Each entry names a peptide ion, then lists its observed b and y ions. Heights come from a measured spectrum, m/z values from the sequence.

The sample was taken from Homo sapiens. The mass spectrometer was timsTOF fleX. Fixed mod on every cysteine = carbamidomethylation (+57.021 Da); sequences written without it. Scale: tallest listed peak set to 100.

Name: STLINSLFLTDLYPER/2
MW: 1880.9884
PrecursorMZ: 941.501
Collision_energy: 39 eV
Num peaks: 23
302.171 63 b3+
401.214 60 y3+
415.255 16 b4+
529.298 55 b5+
564.278 45 y4+
616.330 29 b6+
677.362 7 y5+
729.414 55 b7+
792.389 27 y6+
876.483 48 b8+
893.436 90 y7+
989.567 42 b9+
1006.520 56 y8+
1090.614 24 b10+
1153.589 100 y9+
1205.641 36 b11+
1266.673 26 y10+
1318.725 66 b12+
1353.705 41 y11+
1467.748 23 y12+
1481.789 23 b13+
1580.832 36 y13+
1693.916 22 y14+

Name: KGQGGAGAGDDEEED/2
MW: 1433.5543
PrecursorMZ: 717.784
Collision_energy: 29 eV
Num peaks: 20
263.087 81 y2+
314.182 11 b3+
371.204 56 b4+
392.130 87 y3+
428.225 69 b5+
499.262 51 b6+
556.284 35 b7+
627.321 73 b8+
684.342 80 b9+
751.226 49 y6+
799.369 100 b10+
808.248 82 y7+
879.285 36 y8+
914.396 60 b11+
936.307 35 y9+
1007.344 85 y10+
1043.439 58 b12+
1064.365 33 y11+
1172.481 42 b13+
1249.445 25 y13+

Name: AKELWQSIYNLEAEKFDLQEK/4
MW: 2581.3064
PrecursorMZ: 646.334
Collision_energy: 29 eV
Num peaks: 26
314.676 62 b5++
378.706 49 b6++
442.266 39 b4+
554.288 27 y9++
560.295 23 b9++
617.317 46 b10++
618.809 42 y10++
628.345 33 b5+
632.325 43 y5+
675.351 51 y11++
732.372 68 y12++
756.404 32 b6+
779.393 33 y6+
813.904 100 y13++
843.436 33 b7+
870.446 57 y14++
907.488 33 y7+
913.962 60 y15++
956.520 30 b8+
977.991 49 y16++
1036.531 33 y8+
1107.568 16 y9+
1127.573 7 y18++
1218.608 6 b20++
1233.626 21 b10+
1236.611 6 y10+

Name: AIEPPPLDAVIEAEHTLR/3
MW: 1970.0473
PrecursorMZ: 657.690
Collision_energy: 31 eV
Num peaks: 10
655.352 60 y5+
726.389 41 y6+
732.396 52 y13++
780.923 100 y14++
829.449 83 y15++
855.432 51 y7+
893.970 84 y16++
904.477 11 b9+
968.516 43 y8+
1116.630 24 b11+